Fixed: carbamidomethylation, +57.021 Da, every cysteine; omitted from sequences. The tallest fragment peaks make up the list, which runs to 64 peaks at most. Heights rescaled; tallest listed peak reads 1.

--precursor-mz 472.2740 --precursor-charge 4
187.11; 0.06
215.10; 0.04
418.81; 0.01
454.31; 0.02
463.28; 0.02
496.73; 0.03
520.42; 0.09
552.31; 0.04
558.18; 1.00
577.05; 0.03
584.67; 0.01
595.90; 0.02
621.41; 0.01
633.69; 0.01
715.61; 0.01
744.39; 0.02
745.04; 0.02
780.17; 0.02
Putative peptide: TIIALQHLLLNYNHSK(+8.01)
Certainty: moderate
Measured neutral mass: 1885.067 Da
Matched peaks:
744.39 y12²⁺
496.73 y12³⁺
520.42 y13³⁺
558.18 y14³⁺
215.10 b2
187.11 a2

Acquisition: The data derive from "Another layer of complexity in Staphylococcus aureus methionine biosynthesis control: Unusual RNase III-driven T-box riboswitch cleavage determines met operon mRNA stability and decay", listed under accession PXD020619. Taxon: Staphylococcus aureus subsp. aureus str. Newman. Sample details: strain: Newman; material: cells; medium: chemically defined medium without methionine; treatment: methionine addition after methionine deprivation; dose: 10 mM methionine. Proteins were cut into peptides with trypsin. Fragment tolerance: 0.5 m/z.